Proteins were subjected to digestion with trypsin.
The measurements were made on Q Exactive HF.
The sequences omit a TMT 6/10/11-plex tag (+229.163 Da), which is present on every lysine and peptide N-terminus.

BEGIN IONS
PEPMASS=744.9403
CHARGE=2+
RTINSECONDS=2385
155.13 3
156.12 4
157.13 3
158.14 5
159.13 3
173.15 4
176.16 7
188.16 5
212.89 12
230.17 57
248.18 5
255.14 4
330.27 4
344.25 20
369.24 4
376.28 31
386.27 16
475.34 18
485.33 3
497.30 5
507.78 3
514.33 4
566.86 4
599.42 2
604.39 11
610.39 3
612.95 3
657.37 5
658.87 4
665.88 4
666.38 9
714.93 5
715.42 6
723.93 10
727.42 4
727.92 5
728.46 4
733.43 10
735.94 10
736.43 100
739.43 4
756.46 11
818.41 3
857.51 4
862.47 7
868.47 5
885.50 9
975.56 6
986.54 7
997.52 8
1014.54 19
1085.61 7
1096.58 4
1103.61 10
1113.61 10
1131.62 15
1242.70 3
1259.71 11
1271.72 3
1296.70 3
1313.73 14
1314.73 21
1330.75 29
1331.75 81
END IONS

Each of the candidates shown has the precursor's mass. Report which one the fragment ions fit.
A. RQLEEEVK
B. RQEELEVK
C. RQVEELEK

A. Counting the matched b and y ions gives 14 for A, 11 for B and 6 for C.

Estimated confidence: 0.99
Ion assignments: 736.43 = parent-17^2+, 230.17 = intact tag, 376.28 = y1, 1014.54 = b6, 475.34 = y2, 386.27 = b1, 604.39 = y3, 756.46 = b4, 735.94 = parent-18^2+, 1103.61 = y7, 1113.61 = b7, 733.43 = y4, 885.50 = b5, 997.52 = b6-17, 986.54 = a6, 1085.61 = y7-18, 862.47 = y5, 975.56 = y6, 715.42 = y4-18, 497.30 = b2-17, 868.47 = b5-17, 1096.58 = b7-17, 857.51 = a5, 728.46 = a4, 514.33 = b2, 739.43 = b4-17, 507.78 = b6^2+, 610.39 = b3-17, 599.42 = a3